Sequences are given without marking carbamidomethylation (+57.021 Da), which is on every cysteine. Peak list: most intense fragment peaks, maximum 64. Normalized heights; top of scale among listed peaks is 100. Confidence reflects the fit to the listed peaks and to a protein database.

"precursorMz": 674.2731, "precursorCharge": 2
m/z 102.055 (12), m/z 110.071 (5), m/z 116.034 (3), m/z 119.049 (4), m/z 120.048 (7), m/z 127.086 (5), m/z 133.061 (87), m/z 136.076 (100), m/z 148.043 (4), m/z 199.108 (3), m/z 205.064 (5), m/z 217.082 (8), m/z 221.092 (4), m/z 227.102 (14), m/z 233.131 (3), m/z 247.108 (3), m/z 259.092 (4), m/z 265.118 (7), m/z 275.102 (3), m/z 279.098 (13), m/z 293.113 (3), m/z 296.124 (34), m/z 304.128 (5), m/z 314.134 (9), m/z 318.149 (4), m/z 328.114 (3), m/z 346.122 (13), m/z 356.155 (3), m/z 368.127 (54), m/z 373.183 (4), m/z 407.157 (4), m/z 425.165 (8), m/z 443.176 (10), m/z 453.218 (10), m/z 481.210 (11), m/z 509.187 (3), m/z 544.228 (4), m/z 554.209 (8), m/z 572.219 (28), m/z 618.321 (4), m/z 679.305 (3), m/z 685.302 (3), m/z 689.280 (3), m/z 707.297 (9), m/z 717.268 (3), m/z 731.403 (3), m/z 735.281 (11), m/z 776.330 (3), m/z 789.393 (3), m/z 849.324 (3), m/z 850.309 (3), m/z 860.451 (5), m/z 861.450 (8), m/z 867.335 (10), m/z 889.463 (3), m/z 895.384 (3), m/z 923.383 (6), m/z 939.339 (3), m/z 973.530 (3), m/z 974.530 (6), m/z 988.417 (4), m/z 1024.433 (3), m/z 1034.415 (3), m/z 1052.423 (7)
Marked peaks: 133.061 (y1+), 296.124 (y2+), 425.165 (y3+), 554.209 (y4+), 867.335 (y7+), 221.092 (b2+), 368.127 (b3+), 481.210 (b4+), 923.383 (b8+), 1052.423 (b9+), 116.034 (y1-NH3+), 279.098 (y2-NH3+), 407.157 (y3-H2O+), 849.324 (y7-H2O+), 850.309 (y7-NH3+), 304.128 (b3-CH4SO+), 776.330 (b7-H2O+), 1034.415 (b9-H2O+), 453.218 (a4+), 895.384 (a8+), 1024.433 (a9+), 199.108 (internal PE-CO), 205.064 (internal GM(+15.99)), 217.082 (internal ES), 227.102 (internal PE), 259.092 (internal EE), 265.118 (internal EY-CO), 275.102 (internal EY-H2O), 293.113 (internal EY), 314.134 (internal PES), 318.149 (internal GM(+15.99)L), 328.114 (internal ESE-H2O), 346.122 (internal ESE), 443.176 (internal PESE), 509.187 (internal SEEY), 572.219 (internal PESEE), 735.281 (internal PESEEY), 102.055 (imm. E), 136.076 (imm. Y)
Match: YGM(+15.99)LPESEEYN, very strong
Modified residues: oxidation on M3 | Precursor error: -1.5 ppm | Backbone bonds with an ion: 7 of 10 | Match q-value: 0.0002 | Species: Aedes aegypti | Measured neutral mass: 1346.532 Da | Order not shown by the fragments: Y1-G2, P5-S7

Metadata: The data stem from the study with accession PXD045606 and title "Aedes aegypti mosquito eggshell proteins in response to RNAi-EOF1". This sample is of Aedes aegypti aegypti origin. Aedes aegypti females were injected with dsRNA against eggshell organizing factor 1 (EOF1) or a firefly luciferase control, then blood fed. Eggshells from mature follicles were isolated and their proteins compared by proteomics to find proteins changed by EOF1 knockdown. Conditions of this sample: material: eggshell from mature ovarian follicles; extract: 6 M guanidine hydrochloride extraction, gel band; time: 4 days after blood meal. The peptides result from digestion with trypsin. Measurements were performed with Q Exactive Plus as the instrument.